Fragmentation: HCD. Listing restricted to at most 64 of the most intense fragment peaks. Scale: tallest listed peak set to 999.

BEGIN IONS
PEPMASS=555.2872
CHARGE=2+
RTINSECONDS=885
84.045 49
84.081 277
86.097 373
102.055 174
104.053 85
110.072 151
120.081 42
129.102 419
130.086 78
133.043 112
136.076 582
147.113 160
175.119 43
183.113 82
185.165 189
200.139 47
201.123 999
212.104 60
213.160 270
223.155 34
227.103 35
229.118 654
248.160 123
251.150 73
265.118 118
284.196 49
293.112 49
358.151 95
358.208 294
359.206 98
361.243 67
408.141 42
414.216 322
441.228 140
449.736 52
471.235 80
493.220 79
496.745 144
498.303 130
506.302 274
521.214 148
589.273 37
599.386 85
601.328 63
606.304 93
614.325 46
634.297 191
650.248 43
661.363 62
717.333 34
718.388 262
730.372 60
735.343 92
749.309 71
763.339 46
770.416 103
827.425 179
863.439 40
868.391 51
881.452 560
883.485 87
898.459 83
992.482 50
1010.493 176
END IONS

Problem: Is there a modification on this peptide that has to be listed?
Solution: No, nothing to report.

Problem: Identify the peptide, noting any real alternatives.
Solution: VEYGYHITK (99%)

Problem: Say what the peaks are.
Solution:
84.045 → imm E-18
84.081 → imm K-17
86.097 → imm L/I
102.055 → imm E
110.072 → imm H
129.102 → y1-18
130.086 → y1-17
136.076 → imm Y
147.113 → y1
201.123 → a2
223.155 → int(HI-28)
229.118 → b2
248.160 → y2
251.150 → int(HI)
265.118 → int(EY-28)
293.112 → int(EY)
358.151 → int(GYH)
361.243 → y3
414.216 → int(YHI)
441.228 → y7^2+
471.235 → int(GYHI)
496.745 → y8-18^2+
498.303 → y4
521.214 → int(YGYH)
661.363 → y5
718.388 → y6
863.439 → y7-18
881.452 → y7
992.482 → y8-18
1010.493 → y8

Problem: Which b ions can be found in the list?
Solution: b2.

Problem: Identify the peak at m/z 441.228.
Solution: Peak at m/z 441.228, assigned y7^2+: the last 7 residues (YGYHITK), charge 2+.